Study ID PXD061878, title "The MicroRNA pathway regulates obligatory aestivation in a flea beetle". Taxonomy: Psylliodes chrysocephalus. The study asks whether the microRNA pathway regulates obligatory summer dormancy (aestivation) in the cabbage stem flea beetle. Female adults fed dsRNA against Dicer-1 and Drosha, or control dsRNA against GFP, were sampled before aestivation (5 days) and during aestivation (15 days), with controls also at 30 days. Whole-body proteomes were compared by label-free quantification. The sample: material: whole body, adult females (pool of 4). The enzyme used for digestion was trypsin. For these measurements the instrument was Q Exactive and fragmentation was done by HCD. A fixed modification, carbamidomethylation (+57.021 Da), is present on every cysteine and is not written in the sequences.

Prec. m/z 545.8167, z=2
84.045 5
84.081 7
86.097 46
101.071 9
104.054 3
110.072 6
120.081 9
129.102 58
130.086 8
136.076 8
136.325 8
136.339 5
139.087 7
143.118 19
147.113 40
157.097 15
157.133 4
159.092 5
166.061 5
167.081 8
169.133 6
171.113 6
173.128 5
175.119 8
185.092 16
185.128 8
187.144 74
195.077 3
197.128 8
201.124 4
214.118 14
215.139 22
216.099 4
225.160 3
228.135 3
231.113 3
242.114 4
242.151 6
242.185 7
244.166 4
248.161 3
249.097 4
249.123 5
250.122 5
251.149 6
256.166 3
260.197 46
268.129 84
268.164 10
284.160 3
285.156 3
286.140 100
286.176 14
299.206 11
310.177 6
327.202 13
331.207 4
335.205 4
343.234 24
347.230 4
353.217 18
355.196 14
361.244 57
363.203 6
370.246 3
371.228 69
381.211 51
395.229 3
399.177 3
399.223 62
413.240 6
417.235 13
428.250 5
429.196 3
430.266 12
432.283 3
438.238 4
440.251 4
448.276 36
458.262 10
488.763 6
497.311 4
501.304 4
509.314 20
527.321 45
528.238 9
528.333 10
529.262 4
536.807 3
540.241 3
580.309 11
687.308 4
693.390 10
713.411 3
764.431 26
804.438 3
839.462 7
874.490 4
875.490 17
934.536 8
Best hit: GVGIALAAQYK (prob. 90%)
Calculated mass: 1089.6182 Da | Precursor error: +0.6 ppm | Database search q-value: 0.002 | Taxon: Psylliodes chrysocephalus | Precursor neutral mass: 1089.619 Da | Specificity: one end was not made by the enzyme | Residues the ladder does not order: G1-V2
Peak annotations: 147.113: y1 | 310.177: y2 | 438.238: y3 | 580.309: y5 | 693.390: y6 | 764.431: y7 | 934.536: y9 | 157.097: b2 | 214.118: b3 | 327.202: b4 | 130.086: y1-NH3 | 139.087: b2-H2O | 129.102: a2 | 299.206: a4 | 536.807: p-H2O 2+ | 84.045: imm. Q-NH3 | 84.081: imm. K-NH3 | 86.097: imm. L/I | 101.071: imm. Q | 136.076: imm. Y